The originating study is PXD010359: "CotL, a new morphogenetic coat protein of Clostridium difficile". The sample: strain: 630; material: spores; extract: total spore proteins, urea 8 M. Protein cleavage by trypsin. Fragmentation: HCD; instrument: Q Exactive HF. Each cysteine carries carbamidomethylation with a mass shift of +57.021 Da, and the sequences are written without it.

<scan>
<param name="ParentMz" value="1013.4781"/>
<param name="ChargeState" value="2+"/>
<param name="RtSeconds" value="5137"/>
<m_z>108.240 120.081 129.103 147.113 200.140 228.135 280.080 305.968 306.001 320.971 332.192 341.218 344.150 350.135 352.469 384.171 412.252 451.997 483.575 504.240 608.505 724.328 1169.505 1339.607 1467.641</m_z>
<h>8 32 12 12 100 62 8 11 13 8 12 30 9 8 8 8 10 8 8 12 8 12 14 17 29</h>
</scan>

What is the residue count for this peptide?
Its length is 20 residues.

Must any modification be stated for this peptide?
The answer is no.

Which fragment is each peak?
  120.081 immonium F
  129.103 y1-H2O
  147.113 y1
  200.140 a2
  228.135 b2
  332.192 y3
  341.218 b3
  412.252 b4
  504.240 y5
  724.328 y7
  1169.505 y11
  1339.607 y13
  1467.641 y15

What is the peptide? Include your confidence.
NIIAFGAGICDGLGYGDNAK - good

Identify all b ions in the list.
b2, b3 and b4.

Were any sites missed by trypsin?
No.

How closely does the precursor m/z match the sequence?
We calculate m/z 1013.4886, so the error is -10.3 ppm.